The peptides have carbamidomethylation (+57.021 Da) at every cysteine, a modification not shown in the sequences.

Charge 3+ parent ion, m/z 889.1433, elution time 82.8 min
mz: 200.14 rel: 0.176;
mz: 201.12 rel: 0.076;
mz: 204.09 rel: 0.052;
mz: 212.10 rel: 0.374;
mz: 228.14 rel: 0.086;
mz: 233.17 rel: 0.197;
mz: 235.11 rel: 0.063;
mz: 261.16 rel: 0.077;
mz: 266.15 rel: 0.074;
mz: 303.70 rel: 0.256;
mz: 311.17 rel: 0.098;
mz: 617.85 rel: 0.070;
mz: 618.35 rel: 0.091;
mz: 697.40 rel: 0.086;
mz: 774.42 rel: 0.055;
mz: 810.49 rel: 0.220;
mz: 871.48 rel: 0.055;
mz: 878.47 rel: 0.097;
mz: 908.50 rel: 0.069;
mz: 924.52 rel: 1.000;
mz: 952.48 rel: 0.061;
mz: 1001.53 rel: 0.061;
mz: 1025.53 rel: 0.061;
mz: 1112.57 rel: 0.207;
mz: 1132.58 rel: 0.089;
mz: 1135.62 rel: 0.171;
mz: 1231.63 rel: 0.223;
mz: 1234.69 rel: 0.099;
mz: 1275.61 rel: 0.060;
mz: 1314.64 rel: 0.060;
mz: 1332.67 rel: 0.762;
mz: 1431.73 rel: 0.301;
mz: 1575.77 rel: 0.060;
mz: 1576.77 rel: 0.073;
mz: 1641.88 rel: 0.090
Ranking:
1) NIIRAEINPNVVGYSFTMEEIKK - highly likely
Modified residues: none | Monoisotopic mass: 2664.3945 Da | Precursor mass error: +5.1 ppm | Share of listed intensity explained: 73% | Backbone bonds with an ion: 11 of 22 | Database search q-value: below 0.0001 | Order taken from the database: N1-I2, I3-E6, P9-N10, T17-K23
Interpreted peaks: 924.52 = b8; 1332.67 = y11; 212.10 = int. NP; 1431.73 = y12; 810.49 = b7; 1112.57 = y9; 200.14 = a2; 1135.62 = b10; 1234.69 = b11; 311.17 = int. PNV; 878.47 = y7; 618.35 = b11^2+ iso1; 228.14 = b2; 697.40 = b6; 617.85 = b11^2+; 235.11 = int. SF; 1025.53 = y8; 1001.53 = b18-H2O^2+; 1314.64 = y11-H2O; 1275.61 = y10

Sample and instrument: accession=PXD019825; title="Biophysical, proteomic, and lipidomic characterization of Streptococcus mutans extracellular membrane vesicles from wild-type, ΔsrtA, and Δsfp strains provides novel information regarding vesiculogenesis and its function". Organism(s): Streptococcus mutans serotype C. The sample: material: cytoplasmic membrane; medium: Terleckyj defined medium; genotype: srtA deletion. The protease here was trypsin. Which instrument? Q Exactive HF.